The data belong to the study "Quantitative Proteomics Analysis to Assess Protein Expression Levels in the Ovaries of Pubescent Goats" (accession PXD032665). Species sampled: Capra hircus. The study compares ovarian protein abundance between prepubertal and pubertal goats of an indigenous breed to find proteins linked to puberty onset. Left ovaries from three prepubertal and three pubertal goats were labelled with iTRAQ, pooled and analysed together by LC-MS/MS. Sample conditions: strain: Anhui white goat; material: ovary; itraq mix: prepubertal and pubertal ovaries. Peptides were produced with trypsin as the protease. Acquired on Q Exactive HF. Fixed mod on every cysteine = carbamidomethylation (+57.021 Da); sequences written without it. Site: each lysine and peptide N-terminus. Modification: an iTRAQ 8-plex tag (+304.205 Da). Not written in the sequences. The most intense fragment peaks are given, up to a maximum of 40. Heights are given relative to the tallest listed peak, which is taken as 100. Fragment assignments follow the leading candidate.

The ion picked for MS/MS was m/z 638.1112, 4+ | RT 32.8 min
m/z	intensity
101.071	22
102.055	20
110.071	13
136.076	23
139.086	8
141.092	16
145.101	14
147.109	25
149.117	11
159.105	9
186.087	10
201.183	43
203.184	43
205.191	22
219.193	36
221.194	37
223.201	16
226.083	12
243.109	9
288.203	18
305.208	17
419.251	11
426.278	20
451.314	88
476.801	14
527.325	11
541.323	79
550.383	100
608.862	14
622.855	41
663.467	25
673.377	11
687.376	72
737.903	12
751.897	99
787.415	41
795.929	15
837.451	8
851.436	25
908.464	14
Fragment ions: 451.31 -> y1 +K | 550.38 -> y2 +V | 663.47 -> y3 +I | 419.25 -> b1 +N | 426.28 -> b2 2+ +K | 476.80 -> b3 2+ +T | 541.32 -> b4 2+ +E | 622.86 -> b5 2+ +Y | 687.38 -> b6 2+ +E | 751.90 -> b7 2+ +E | 787.42 -> b8 2+ +A | 851.44 -> b9 2+ +Q | 908.46 -> b10 2+ +N | 186.09 -> internal NA | 243.11 -> internal QN | 101.07 -> immonium Q | 102.06 -> immonium E | 136.08 -> immonium Y | 305.21 -> intact tag
Proposed peptide: NKTEYEEAQNAIVK
P(correct): 99%
Chemical formula: C91[13C]21H185N28[15N]3O35; Precursor mass error: -4.2 ppm; Intensity explained: 65%; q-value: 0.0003; Observed mass: 2548.416 Da